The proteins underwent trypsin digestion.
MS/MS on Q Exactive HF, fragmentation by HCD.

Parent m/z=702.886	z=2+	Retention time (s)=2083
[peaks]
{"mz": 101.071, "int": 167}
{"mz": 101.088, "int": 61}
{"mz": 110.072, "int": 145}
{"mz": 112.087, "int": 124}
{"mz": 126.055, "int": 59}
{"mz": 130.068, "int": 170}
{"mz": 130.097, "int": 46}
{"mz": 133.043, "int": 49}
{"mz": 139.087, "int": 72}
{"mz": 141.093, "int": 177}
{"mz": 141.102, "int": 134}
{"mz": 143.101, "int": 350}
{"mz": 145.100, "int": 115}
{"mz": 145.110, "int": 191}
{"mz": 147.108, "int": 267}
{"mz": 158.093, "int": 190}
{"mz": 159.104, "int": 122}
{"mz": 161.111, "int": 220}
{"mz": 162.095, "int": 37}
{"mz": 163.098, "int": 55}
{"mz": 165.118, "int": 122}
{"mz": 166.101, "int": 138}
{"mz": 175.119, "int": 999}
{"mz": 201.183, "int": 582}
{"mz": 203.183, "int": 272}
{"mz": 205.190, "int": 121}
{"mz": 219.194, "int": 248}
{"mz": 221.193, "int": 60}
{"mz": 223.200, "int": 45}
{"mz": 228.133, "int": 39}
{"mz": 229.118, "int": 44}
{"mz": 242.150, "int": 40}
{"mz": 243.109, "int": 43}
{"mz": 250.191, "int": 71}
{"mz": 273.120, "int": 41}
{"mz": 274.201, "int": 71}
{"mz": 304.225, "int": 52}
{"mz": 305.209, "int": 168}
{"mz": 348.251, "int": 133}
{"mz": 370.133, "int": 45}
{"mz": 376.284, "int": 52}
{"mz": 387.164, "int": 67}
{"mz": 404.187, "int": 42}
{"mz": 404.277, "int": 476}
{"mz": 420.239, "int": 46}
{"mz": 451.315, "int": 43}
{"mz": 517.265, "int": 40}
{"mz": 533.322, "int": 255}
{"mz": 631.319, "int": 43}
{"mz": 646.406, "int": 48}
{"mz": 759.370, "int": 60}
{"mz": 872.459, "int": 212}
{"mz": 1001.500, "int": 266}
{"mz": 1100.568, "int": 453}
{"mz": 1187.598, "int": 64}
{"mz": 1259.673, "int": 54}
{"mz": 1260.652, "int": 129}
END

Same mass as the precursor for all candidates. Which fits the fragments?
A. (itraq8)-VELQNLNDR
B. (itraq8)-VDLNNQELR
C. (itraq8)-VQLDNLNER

Answer: A

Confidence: 90%
What each peak is: 101.071 Imm-Q, 112.087 Imm-R-17, 158.093 y1-17, 175.119 y1, 273.120 y2-17, 305.209 tag ion, 376.284 a1, 387.164 y3-17, 404.187 y3, 404.277 b1, 517.265 y4, 533.322 b2, 631.319 y5, 646.406 b3, 759.370 y6, 872.459 y7, 1001.500 y8